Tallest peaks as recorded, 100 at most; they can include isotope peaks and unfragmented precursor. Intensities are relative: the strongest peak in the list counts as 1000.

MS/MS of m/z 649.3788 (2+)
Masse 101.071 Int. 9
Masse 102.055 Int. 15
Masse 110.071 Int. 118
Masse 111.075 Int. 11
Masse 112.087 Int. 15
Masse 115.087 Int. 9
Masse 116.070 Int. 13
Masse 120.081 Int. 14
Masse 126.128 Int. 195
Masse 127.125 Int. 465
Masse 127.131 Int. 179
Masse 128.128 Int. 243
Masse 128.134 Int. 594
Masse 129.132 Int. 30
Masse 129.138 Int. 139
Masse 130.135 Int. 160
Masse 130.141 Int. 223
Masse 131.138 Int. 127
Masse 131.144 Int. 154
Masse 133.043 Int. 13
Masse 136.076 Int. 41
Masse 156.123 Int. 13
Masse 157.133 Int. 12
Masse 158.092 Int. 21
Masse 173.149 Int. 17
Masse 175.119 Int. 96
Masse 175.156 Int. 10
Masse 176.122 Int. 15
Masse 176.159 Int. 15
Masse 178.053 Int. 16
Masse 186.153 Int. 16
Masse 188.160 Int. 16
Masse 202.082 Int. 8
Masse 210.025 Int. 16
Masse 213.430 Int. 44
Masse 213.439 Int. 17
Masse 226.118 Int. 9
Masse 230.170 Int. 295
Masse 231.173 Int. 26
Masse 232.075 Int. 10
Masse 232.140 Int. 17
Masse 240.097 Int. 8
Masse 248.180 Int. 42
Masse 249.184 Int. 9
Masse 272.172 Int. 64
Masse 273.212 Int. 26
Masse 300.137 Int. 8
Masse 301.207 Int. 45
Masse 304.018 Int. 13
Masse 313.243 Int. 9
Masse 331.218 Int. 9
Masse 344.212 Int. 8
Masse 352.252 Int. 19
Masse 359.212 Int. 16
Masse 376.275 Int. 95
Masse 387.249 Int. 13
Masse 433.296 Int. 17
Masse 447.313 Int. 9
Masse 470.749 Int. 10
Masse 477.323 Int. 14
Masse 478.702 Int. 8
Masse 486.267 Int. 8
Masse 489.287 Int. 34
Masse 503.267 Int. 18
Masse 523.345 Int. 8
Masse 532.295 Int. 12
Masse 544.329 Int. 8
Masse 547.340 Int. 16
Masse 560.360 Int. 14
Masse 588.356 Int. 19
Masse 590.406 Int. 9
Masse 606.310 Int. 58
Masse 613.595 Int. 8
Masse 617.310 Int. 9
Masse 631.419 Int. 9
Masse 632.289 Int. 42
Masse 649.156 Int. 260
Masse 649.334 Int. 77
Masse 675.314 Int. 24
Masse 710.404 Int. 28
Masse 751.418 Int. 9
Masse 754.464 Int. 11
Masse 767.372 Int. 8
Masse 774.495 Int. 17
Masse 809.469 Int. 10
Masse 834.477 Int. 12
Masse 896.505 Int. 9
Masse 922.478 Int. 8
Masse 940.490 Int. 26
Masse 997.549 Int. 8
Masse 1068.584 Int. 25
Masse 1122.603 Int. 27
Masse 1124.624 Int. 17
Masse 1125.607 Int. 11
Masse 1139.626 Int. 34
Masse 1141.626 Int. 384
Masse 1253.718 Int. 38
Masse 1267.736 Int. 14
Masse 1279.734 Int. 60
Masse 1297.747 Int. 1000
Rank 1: (tmt)-ATSVYNGK(tmt) (90%)
Calculated monoisotopic mass: 1296.7443 Da; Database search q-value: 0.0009; Protein: BTB/POZ domain-containing protein KCTD9 (KCTD9, Q7L273); Protein positions: 39-46
Explained peaks:
1297.747 parent
128.134 reporter ion
127.125 reporter ion
230.170 cleaved tag
128.128 reporter ion
130.141 reporter ion
126.128 reporter ion
127.131 reporter ion
130.135 reporter ion
131.144 reporter ion
129.138 reporter ion
131.138 reporter ion
376.275 y1
301.207 b1
136.076 imm(Y)
489.287 b3
129.132 reporter ion
710.404 y4
231.173 cleaved tag 13C
273.212 a1
588.356 b4
433.296 y2
547.340 y3
560.360 a4
809.469 y5
751.418 b5
896.505 y6
997.549 y7
922.478 b7

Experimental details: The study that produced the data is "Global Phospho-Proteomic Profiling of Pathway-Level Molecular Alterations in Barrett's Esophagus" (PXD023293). Species of origin: Homo sapiens. Recorded for this sample: material: esophageal biopsy; multiplexed: Barrett's esophagus, paired adjacent normal and non-Barrett's control biopsies. Enzyme: trypsin. MS/MS acquired on Q Exactive HF-X. Fragments with a clear isotope pattern were recalculated as singly charged ions.